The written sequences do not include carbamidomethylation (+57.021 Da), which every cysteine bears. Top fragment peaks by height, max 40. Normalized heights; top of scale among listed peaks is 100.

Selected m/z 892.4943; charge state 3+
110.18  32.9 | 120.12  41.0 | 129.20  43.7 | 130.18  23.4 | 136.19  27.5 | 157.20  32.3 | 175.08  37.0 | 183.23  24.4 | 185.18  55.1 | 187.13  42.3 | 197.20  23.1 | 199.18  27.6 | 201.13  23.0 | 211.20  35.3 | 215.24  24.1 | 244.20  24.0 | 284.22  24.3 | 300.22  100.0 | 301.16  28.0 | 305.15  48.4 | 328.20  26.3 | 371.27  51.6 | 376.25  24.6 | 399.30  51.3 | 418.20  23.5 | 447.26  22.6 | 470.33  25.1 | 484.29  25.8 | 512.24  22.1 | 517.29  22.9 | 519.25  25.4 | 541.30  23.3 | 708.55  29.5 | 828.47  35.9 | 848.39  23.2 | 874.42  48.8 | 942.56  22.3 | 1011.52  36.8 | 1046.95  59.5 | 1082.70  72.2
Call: LADVLAAANARAEKINALETVTIASK and a sodium ion in place of a proton (+21.982 Da), position not fixed by the fragments
Probability correct: 0.40
Next best: none close
Precursor neutral mass: 2674.461 Da
Fragment ions:
110.18  32.9 ? | 120.12  41.0 ? | 129.20  43.7 y(1)-H2O | 130.18  23.4 ? | 136.19  27.5 ? | 157.20  32.3 a(2) | 175.08  37.0 ? | 183.23  24.4 ? | 185.18  55.1 b(2) | 187.13  42.3 ? | 197.20  23.1 ? | 199.18  27.6 ? | 201.13  23.0 ? | 211.20  35.3 ? | 215.24  24.1 ? | 244.20  24.0 ? | 284.22  24.3 ? | 300.22  100.0 b(3) | 301.16  28.0 ? | 305.15  48.4 y(3) | 328.20  26.3 ? | 371.27  51.6 a(4) | 376.25  24.6 ? | 399.30  51.3 b(4) | 418.20  23.5 y(4) | 447.26  22.6 ? | 470.33  25.1 ? | 484.29  25.8 a(5) | 512.24  22.1 b(5) | 517.29  22.9 ? | 519.25  25.4 y(5) | 541.30  23.3 ? | 708.55  29.5 ? | 828.47  35.9 ? | 848.39  23.2 y(8) | 874.42  48.8 ? | 942.56  22.3 ? | 1011.52  36.8 y(19)^2 | 1046.95  59.5 y(20)^2 | 1082.70  72.2 y(21)^2

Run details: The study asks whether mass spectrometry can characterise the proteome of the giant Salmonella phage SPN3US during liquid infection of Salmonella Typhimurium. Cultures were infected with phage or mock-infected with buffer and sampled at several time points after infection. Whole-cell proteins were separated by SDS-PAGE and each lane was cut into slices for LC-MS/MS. Sample conditions: organism: Salmonella enterica serovar Typhimurium; material: cells; medium: M9CA medium with glucose. Digestion enzyme: trypsin. Instrument of acquisition: Orbitrap Fusion Lumos. Fragments were measured at unit resolution, so match them within 0.5 m/z.